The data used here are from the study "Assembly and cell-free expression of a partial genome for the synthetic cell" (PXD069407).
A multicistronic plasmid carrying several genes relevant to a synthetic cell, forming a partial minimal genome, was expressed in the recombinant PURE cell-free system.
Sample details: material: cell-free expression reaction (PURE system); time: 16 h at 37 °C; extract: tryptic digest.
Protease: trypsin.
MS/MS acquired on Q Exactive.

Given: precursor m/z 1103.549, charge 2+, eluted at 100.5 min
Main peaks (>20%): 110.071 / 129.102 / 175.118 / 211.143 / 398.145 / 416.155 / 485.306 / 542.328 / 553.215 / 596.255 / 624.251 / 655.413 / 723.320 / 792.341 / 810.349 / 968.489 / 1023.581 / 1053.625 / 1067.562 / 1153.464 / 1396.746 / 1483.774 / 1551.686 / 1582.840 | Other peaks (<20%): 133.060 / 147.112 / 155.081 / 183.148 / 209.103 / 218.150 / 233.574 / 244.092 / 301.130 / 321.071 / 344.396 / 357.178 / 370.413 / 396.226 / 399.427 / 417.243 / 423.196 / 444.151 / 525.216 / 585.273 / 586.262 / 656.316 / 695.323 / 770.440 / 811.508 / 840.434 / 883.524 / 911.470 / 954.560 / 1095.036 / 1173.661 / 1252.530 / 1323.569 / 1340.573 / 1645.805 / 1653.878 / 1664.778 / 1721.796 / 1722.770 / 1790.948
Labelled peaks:
110.071: imm H
129.102: y1-H2O
147.112: y1
155.081: int GP
209.103: int HA
218.150: y2
301.130: b2
398.145: b3-H2O
416.155: b3
423.196: int DHAV
485.306: y5
525.216: a4
542.328: y6
553.215: b4
596.255: a5
624.251: b5
655.413: y7
695.323: a6
723.320: b6
770.440: y8
792.341: b7-H2O
810.349: b7
883.524: y9
954.560: y10
1053.625: y11
1095.036: precursor-NH3++
1153.464: b10
1252.530: b11
1323.569: b12
1396.746: y14
1483.774: y15
1551.686: b14
1582.840: y16
1653.878: y17
1664.778: b15
1721.796: b16
1790.948: y18
Best match: HYDHAVSPMDVALDIGPGLAK
Confidence: near certain, 99%
Mods: none | Molecular formula: C98H152N26O30S | Monoisotopic mass: 2205.0888 Da | Protein: Threonine--tRNA ligase (thrS, Q8XE27) | Position in protein: 13-33 | Measured neutral mass: 2205.083 Da | Stretches of unproven order: H1-Y2, P8-D10, P17-L19